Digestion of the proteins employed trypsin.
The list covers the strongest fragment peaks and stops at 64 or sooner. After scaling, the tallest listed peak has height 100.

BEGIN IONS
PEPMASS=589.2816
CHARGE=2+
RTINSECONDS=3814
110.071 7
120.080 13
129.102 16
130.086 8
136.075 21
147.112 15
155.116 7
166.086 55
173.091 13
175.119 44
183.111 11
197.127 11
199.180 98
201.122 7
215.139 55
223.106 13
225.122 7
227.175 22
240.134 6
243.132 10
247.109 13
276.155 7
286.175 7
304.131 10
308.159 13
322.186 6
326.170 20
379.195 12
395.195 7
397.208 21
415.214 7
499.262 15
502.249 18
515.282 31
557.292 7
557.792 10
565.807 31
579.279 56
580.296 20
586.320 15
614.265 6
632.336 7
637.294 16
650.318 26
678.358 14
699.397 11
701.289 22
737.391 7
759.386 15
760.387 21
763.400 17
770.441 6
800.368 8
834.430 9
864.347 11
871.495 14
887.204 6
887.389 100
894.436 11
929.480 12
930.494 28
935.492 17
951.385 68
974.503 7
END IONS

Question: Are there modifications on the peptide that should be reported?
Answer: Yes, the peptide carries oxidation on M7.

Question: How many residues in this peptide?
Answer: Peptide length = 9 residues.

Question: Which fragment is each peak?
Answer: imm(Y) (136.08); y1 (175.12); a2 (199.18); b2 (227.18); y4 (614.27); y5-CH4SO (637.29); y5 (701.29); y6 (864.35); y7-CH4SO (887.39); y7 (951.39)

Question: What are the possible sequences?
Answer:
* LISYSYM(+15.99)ER (prob. 99%)
Likely co-fragmented peptide: EITALAPSTM(+15.99)K, charge 2, m/z 589.31; its peaks: y1 (147.11); b2 (243.13); y3 (395.20); y5 (579.28); y6 (650.32); y7 (763.40)